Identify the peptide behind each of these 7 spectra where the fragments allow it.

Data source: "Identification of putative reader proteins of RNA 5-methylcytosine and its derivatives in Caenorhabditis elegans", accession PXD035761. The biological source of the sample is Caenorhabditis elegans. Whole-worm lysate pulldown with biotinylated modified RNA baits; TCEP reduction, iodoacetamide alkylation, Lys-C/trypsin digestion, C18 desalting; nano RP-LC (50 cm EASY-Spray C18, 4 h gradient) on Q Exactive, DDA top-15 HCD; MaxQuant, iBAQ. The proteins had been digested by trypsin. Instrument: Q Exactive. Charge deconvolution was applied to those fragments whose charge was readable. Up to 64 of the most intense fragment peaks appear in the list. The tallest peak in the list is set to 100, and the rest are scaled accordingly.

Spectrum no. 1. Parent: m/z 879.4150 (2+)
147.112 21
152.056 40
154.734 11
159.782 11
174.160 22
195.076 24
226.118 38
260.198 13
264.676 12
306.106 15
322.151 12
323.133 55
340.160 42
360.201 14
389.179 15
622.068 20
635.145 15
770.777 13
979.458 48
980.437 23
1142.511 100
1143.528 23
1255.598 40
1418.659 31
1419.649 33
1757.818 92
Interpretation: NPQYLYSEGWMELK (90%)
Assigned peaks: [(1142.511, "y9"), (1757.818, "p"), (323.133, "b3-NH3"), (979.458, "y8"), (340.160, "b3"), (1255.598, "y10"), (226.118, "internal PQ"), (1418.659, "y11"), (195.076, "b2-NH3"), (147.112, "y1"), (389.179, "internal PQY"), (260.198, "y2"), (322.151, "b3-H2O")]

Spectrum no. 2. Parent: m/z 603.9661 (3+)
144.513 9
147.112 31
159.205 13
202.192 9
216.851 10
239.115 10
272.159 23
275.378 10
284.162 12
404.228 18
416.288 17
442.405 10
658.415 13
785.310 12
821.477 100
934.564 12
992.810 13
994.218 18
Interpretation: THFNTDC[+57.0215]LYELLGVK (90%)
Assigned peaks: [(821.477, "y7"), (147.112, "y1"), (416.288, "y4"), (658.415, "y6"), (934.564, "y8"), (239.115, "b2")]

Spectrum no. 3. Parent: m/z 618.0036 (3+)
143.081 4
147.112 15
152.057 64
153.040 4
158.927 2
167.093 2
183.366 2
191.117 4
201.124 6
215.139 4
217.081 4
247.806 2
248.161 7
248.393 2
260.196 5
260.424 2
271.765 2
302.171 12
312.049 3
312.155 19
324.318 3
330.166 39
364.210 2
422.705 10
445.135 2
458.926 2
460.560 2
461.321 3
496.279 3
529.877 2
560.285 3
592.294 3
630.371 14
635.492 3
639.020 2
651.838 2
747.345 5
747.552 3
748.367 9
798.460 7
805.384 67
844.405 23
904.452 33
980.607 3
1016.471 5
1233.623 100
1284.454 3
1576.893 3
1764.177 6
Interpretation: RVGGLFPAPLPPGTDETK (90%)
Assigned peaks: [(844.405, "y8"), (147.112, "y1"), (630.371, "b6"), (422.705, "y8²⁺"), (798.460, "b8"), (248.161, "y2"), (747.345, "y7")]

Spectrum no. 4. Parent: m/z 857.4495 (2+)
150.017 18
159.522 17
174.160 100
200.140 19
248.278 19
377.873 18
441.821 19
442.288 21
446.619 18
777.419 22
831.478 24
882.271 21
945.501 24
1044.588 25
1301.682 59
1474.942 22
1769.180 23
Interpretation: GQNLEQVNWAVSGLAK (90%)
Assigned peaks: [(1301.682, "y12"), (1044.588, "y10"), (831.478, "y8"), (945.501, "y9"), (200.140, "y2-H2O")]

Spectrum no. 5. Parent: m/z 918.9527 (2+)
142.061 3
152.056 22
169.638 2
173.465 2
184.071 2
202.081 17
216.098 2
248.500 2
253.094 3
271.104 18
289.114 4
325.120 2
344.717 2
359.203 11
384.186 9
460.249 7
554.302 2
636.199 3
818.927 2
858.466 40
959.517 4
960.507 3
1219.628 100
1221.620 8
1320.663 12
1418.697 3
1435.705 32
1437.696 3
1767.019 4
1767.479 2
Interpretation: NSSIDTPYTPTTVTPSR (99%)
Assigned peaks: [(1219.628, "y11"), (858.466, "y8"), (1435.705, "y13"), (271.104, "b3-H2O"), (202.081, "b2"), (1320.663, "y12"), (359.203, "y3"), (384.186, "b4-H2O"), (460.249, "y4"), (959.517, "y9"), (289.114, "b3"), (184.071, "b2-H2O")]

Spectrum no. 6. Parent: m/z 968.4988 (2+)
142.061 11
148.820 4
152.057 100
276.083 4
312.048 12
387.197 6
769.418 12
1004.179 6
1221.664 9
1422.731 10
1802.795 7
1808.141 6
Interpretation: NAASAVSNPNIQPTAIPDR (60%)
Assigned peaks: [(769.418, "y7"), (1422.731, "y13"), (1221.664, "y11"), (387.197, "y3")]

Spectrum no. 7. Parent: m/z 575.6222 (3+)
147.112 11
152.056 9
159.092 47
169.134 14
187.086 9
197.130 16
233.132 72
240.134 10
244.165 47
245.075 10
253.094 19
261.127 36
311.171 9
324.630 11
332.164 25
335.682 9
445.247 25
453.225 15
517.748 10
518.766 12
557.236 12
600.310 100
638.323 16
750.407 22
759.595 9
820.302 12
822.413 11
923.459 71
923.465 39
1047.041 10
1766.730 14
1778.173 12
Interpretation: M[+15.9949]LALIDEPSTGEHAPK (90%)
Assigned peaks: [(233.132, "a2"), (923.459, "y9"), (244.165, "y2"), (261.127, "b2"), (445.247, "b4"), (332.164, "b3"), (638.323, "y6"), (197.130, "b2-CH4SO"), (453.225, "y9-H2O²⁺"), (147.112, "y1"), (517.748, "y10-H2O²⁺"), (245.075, "internal DE")]